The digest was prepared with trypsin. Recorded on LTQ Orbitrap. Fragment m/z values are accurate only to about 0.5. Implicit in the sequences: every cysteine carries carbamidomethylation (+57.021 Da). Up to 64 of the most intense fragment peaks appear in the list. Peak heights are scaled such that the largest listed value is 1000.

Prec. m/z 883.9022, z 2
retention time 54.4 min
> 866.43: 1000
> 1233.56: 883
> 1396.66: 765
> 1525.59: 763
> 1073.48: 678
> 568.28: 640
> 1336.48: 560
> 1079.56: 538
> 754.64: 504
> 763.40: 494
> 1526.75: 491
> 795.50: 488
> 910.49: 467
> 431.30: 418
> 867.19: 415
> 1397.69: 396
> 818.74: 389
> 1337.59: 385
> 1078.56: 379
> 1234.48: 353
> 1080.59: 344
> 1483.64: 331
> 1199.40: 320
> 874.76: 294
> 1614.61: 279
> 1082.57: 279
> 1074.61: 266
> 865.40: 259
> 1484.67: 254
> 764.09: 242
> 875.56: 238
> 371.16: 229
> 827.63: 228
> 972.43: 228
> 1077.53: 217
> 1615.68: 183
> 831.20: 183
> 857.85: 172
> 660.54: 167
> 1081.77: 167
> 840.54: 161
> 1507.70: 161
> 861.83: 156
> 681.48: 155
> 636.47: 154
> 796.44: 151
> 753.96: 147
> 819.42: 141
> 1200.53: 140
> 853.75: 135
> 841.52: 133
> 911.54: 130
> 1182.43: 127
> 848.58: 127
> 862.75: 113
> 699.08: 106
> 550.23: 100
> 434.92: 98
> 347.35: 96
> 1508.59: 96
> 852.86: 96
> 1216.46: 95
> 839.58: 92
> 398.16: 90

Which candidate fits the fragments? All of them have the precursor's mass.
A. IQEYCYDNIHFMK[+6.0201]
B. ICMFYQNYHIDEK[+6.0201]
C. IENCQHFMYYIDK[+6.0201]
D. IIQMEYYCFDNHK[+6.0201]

Selected: A, IQEYCYDNIHFMK[+6.0201].

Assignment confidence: confident
Peaks accounted for:
371.16: b3
398.16: y6^2
431.30: y3
550.23: y4-H2O
568.28: y4
681.48: y5
699.08: y10^2
763.40: y11^2
795.50: y6
796.44: y6 13C
827.63: y12^2
874.76: prec-H2O^2
910.49: y7
911.54: y7 13C
972.43: b7
1073.48: y8
1074.61: y8 13C
1182.43: b9-NH3
1199.40: b9
1200.53: b9 13C
1216.46: y9-NH3
1233.56: y9
1234.48: y9 13C
1336.48: b10
1337.59: b10 13C
1396.66: y10
1397.69: y10 13C
1483.64: b11
1484.67: b11 13C
1507.70: y11-H2O
1508.59: y11-H2O 13C
1525.59: y11
1526.75: y11 13C
1614.61: b12
1615.68: b12 13C